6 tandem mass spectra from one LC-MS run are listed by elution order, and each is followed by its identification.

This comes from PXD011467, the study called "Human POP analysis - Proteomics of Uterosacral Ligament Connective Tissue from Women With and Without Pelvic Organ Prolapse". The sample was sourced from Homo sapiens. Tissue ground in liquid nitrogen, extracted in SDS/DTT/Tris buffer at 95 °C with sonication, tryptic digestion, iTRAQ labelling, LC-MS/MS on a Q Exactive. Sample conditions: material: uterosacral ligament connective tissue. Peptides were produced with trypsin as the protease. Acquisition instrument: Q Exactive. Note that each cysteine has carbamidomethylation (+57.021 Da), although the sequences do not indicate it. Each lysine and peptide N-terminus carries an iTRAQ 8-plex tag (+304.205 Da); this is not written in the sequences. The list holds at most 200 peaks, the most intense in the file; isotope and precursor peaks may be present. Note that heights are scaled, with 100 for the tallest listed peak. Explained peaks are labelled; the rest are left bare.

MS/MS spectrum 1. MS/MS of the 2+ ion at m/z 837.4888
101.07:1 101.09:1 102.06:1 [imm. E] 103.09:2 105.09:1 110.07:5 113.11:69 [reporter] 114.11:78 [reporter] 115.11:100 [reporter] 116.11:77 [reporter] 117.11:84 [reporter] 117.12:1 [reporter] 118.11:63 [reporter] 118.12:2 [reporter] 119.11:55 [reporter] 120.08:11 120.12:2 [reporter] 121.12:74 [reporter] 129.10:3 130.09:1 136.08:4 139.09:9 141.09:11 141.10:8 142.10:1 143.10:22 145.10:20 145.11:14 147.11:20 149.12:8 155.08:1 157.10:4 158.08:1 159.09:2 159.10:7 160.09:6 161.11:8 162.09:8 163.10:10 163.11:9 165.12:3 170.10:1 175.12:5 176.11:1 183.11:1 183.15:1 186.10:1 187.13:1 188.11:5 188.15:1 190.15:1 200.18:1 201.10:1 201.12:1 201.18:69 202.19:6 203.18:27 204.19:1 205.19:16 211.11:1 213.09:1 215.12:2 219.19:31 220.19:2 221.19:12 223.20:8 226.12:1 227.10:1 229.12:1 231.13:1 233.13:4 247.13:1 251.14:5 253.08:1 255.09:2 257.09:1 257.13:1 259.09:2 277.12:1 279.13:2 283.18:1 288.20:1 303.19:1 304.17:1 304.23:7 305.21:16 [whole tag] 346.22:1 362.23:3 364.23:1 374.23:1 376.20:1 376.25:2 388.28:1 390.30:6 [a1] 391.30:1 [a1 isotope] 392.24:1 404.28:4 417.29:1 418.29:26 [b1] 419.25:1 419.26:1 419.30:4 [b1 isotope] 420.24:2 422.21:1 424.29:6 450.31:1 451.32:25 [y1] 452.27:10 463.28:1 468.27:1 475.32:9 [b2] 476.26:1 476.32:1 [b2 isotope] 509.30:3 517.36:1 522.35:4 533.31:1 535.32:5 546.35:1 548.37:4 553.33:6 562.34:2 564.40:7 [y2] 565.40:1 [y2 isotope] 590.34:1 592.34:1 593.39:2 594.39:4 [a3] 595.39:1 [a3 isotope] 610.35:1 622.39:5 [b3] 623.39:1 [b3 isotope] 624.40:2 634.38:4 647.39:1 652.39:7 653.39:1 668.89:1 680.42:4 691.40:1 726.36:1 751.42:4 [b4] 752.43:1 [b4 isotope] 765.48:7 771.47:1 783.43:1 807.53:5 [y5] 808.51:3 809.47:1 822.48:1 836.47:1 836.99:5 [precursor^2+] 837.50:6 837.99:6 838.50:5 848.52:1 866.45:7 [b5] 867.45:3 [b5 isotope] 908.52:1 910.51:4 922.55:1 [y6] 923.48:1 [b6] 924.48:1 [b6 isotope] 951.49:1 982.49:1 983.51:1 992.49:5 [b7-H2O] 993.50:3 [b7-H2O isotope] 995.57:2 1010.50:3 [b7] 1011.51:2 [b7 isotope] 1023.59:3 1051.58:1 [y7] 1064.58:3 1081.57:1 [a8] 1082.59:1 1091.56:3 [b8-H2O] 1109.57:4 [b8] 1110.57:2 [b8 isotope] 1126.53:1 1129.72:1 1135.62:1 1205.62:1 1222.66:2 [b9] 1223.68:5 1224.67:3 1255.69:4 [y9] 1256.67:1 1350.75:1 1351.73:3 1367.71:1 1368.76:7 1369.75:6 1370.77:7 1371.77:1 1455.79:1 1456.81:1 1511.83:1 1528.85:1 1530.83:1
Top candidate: LGFEDGSVLK at M+1
Estimated probability: 0.99
Lower-ranked matches: none found

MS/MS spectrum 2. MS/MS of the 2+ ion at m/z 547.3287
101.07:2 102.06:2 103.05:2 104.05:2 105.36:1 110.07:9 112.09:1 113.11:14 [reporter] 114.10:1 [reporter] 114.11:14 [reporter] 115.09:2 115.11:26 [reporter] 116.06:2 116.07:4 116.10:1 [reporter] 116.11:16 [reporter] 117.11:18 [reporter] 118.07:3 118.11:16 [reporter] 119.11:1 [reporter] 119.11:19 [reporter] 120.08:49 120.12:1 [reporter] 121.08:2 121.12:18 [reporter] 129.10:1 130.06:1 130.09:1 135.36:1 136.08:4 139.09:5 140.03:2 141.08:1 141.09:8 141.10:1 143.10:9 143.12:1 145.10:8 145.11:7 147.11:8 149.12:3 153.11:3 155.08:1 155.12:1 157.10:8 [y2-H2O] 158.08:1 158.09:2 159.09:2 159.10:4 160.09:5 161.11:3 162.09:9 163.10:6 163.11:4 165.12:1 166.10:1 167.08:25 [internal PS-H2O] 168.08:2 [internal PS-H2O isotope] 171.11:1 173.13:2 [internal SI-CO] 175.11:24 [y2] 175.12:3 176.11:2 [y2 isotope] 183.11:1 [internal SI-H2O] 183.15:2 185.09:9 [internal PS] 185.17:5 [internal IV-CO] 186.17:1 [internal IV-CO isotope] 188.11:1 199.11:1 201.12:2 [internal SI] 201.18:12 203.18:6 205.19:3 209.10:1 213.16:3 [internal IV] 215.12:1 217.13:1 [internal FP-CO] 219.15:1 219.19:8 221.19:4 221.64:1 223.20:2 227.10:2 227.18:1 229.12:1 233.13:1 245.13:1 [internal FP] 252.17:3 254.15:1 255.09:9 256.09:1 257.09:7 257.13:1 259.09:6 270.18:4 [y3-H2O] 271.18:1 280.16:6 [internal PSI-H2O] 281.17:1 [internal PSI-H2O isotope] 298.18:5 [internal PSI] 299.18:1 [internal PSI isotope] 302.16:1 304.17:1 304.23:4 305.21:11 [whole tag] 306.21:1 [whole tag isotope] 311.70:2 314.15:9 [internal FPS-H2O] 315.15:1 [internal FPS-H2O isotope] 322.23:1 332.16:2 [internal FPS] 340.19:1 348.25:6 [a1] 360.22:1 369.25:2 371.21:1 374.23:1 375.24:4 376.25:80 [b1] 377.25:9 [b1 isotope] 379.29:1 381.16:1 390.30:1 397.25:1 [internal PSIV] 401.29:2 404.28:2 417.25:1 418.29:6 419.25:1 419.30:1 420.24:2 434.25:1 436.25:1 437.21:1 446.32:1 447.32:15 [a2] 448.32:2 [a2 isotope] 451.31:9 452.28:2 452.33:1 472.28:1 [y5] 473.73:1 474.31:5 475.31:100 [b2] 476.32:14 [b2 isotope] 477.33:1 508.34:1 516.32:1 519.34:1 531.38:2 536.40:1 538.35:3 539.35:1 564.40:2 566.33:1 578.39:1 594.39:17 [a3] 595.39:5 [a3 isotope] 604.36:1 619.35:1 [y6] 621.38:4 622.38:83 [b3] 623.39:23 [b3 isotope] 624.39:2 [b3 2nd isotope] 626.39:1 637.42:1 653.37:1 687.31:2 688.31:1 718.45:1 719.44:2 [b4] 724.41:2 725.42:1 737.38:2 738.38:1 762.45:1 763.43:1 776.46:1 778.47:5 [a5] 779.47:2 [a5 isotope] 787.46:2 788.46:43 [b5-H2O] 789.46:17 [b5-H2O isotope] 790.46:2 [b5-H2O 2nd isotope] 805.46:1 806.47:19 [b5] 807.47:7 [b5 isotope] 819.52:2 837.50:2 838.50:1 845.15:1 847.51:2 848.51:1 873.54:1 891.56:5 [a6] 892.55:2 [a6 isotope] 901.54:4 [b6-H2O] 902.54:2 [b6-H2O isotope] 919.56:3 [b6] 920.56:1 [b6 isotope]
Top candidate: AVFPSIVG
Estimated probability: 0.98
Lower-ranked matches: none found

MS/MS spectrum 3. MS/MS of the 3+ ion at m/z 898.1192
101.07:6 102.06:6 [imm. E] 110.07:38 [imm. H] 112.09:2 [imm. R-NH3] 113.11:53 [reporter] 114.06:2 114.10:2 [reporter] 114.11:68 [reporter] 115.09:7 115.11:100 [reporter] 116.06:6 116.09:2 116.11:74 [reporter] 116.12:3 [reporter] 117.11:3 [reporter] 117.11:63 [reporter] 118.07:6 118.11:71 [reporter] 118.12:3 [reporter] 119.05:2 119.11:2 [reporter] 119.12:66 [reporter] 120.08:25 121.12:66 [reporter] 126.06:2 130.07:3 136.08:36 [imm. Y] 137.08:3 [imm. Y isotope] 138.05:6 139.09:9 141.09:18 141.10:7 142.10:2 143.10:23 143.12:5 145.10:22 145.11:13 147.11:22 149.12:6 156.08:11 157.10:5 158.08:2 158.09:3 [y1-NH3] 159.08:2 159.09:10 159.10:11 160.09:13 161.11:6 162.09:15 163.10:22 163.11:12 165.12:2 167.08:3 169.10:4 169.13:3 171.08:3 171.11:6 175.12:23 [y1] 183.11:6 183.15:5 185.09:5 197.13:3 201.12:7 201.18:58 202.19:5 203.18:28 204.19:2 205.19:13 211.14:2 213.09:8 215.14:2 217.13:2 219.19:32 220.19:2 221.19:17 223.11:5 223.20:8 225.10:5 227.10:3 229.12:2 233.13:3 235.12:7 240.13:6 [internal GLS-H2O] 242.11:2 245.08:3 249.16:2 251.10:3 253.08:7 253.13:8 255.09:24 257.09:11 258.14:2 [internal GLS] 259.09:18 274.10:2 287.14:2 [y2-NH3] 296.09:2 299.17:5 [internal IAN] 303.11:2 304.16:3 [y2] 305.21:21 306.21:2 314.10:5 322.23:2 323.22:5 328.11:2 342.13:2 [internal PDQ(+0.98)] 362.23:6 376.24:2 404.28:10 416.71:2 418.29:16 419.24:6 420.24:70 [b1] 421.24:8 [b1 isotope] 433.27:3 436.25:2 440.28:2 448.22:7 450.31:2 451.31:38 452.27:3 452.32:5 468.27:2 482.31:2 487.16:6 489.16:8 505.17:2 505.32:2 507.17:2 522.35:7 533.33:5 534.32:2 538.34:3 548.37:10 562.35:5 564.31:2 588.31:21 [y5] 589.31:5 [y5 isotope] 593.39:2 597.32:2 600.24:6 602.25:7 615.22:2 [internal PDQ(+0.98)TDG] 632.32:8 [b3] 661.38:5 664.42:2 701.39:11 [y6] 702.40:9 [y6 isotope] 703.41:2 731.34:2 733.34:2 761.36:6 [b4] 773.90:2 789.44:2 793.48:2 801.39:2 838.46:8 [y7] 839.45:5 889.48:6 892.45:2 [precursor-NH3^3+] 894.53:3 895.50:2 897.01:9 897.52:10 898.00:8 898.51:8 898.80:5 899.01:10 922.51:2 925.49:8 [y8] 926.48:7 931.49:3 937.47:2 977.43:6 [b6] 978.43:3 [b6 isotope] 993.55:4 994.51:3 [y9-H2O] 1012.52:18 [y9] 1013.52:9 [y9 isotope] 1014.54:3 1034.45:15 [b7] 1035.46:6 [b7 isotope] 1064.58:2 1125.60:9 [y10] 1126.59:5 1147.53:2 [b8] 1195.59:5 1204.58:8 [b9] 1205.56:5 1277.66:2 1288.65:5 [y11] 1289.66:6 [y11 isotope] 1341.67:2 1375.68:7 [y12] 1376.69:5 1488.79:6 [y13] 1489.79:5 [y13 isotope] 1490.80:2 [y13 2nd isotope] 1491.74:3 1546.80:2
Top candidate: DPDQ(+0.98)TDGLGLSYLSSHIANVER
Estimated probability: 0.99
Lower-ranked matches: none found

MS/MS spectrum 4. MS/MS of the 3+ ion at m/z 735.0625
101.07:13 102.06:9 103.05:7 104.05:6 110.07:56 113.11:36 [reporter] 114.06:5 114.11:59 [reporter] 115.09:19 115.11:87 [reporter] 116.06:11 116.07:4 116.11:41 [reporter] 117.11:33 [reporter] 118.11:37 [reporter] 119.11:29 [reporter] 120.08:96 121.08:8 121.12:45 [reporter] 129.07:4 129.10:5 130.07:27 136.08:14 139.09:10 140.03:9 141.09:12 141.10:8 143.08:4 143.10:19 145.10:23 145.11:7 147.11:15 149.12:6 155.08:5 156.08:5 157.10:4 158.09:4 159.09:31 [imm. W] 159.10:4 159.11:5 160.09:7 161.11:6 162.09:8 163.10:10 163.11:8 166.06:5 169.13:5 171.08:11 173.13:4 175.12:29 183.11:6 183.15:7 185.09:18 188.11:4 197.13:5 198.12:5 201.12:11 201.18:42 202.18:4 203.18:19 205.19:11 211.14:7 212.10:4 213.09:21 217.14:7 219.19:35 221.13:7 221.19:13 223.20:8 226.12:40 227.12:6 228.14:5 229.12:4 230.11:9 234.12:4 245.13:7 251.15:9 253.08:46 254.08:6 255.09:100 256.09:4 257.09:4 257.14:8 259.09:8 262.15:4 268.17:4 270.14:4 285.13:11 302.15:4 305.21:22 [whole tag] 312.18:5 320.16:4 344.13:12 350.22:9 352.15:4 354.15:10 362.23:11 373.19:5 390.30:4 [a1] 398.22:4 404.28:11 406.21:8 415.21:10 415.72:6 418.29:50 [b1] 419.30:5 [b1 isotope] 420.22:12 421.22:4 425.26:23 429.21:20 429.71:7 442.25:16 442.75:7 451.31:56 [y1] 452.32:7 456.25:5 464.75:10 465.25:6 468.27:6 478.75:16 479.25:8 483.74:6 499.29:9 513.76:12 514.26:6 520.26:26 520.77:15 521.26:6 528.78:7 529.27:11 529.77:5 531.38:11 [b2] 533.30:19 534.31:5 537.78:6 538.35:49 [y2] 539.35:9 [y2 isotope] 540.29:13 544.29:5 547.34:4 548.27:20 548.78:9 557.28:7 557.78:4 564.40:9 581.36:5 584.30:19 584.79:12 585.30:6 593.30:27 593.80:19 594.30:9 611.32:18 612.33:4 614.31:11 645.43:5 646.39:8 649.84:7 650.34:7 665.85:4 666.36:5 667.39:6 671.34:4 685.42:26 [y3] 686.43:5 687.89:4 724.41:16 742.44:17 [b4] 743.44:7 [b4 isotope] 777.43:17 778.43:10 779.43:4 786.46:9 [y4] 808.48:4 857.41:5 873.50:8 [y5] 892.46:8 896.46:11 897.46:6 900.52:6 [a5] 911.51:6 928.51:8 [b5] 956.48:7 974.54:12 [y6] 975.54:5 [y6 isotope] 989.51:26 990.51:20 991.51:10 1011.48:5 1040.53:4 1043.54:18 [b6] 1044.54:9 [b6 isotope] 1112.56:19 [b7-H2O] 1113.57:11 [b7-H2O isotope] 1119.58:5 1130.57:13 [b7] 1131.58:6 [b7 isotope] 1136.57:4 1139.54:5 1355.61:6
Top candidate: LLD(-18.01)NWDSVTSTFSK
Estimated probability: 0.85
Lower-ranked matches: none found

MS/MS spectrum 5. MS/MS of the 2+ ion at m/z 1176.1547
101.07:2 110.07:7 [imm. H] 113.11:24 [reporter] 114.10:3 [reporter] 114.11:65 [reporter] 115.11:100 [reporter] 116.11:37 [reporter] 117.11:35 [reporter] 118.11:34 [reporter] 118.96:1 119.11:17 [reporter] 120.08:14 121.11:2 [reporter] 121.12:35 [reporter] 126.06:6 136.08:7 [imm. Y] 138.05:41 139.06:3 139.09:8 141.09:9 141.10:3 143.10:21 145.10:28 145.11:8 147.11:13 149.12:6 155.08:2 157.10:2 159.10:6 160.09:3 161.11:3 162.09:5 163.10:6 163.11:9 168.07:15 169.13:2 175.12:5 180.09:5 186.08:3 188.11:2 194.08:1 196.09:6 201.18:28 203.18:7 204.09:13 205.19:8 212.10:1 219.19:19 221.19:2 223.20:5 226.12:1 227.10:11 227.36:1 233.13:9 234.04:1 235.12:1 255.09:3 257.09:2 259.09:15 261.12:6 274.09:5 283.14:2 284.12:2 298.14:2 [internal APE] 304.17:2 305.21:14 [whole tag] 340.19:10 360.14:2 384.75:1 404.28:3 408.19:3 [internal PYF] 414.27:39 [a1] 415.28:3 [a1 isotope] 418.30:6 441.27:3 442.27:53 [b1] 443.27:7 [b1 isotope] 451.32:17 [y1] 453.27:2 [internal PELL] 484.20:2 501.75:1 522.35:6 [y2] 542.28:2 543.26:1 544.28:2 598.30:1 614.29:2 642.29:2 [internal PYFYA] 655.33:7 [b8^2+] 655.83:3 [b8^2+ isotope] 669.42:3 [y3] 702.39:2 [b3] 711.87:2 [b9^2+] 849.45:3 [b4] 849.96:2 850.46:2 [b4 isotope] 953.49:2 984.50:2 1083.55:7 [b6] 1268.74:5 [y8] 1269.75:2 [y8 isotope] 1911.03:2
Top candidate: HPYFYAPELLFFAK
Estimated probability: 0.99
Lower-ranked matches: none found

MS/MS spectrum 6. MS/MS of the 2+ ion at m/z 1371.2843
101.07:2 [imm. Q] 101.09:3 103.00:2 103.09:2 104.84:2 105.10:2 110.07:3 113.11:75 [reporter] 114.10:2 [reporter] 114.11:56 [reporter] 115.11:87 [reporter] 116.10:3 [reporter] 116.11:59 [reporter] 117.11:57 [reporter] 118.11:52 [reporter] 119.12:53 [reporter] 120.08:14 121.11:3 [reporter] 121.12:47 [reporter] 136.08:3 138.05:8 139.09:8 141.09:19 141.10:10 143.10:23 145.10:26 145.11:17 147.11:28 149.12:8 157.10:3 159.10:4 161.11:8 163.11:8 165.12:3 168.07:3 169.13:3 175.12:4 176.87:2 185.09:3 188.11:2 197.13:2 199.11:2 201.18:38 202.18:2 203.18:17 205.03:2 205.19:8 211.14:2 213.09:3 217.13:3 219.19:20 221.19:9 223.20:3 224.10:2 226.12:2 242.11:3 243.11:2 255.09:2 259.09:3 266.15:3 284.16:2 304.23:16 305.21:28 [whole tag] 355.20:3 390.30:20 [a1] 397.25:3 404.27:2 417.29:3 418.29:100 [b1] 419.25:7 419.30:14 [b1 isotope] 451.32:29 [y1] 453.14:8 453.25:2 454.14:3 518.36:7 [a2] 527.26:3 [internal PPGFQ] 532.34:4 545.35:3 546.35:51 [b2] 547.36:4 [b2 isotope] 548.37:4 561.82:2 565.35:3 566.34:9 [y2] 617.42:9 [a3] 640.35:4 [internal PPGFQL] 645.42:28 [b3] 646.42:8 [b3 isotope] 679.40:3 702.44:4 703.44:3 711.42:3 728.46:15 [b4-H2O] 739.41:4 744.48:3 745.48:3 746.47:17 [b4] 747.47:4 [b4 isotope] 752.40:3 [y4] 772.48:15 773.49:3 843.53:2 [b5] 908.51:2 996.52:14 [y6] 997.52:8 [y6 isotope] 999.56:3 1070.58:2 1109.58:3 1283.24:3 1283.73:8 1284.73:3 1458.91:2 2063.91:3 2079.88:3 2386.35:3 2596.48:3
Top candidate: IQVTPPGFQLVFLPFADDK at M+1
Estimated probability: 0.98
Lower-ranked matches: none found